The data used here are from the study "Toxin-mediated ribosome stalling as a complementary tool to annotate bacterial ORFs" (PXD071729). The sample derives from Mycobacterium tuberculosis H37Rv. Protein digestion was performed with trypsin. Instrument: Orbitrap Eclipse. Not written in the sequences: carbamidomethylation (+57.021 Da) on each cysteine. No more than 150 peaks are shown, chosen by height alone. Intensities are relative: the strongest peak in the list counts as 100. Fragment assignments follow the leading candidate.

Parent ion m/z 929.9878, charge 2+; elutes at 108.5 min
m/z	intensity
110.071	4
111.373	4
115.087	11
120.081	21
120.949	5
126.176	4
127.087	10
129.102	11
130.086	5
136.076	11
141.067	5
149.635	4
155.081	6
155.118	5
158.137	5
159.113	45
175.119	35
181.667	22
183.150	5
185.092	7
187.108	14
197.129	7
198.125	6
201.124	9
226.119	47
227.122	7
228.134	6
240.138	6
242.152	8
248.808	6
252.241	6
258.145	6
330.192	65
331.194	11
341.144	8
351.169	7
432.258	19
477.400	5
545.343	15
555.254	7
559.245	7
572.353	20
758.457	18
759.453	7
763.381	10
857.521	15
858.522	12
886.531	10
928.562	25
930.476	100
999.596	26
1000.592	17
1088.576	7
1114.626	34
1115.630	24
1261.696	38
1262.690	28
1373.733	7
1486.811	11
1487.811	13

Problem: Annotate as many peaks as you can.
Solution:
  175.119 y1 +R
  432.258 y4 +GTV
  545.343 y5 +I
  758.457 y7 +NV
  857.521 y8 +V
  999.596 y10 +AA
  1114.626 y11 +D
  1261.696 y12 +F
  1486.811 y14 +PQ
  187.108 b2 +SV
  258.145 b3 +A
  240.138 b3-H2O
  159.113 a2
  198.125 internal PQ-CO
  201.124 internal TV
  226.119 internal PQ
  242.152 internal AAV
  341.144 internal DPQ
  120.081 immonium F
  227.122 internal PQ 13C
  858.522 y8 13C
  1000.592 y10 13C
  1115.630 y11 13C
  1262.690 y12 13C
  1487.811 y14 13C

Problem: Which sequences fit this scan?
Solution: SVADPQFDAAVNVIGTVR
Reliability: 0.99

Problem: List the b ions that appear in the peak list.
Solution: b2 and b3.